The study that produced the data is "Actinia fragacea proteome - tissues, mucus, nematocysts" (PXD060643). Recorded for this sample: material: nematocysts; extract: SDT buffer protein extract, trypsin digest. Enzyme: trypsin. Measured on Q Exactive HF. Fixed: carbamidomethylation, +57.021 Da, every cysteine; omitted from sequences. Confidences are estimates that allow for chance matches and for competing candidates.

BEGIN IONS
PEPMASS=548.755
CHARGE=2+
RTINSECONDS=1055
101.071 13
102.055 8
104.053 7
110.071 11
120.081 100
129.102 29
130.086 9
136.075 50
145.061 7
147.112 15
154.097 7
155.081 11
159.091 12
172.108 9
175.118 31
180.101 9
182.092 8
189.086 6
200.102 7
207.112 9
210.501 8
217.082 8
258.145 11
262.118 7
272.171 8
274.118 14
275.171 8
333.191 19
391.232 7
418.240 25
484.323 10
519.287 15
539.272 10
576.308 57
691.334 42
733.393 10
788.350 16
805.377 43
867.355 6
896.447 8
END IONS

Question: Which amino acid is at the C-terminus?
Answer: Arginine (R).

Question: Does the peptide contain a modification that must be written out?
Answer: No.

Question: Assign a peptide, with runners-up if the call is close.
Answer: GSFNDGTGSVR
Estimated confidence: high
Alternatives: -

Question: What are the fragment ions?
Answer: 120.081 imm. F; 145.061 b2; 175.118 y1; 262.118 int(FN); 274.118 b3-H2O; 418.240 y4; 519.287 y5; 576.308 y6; 691.334 y7; 788.350 y8-NH3; 805.377 y8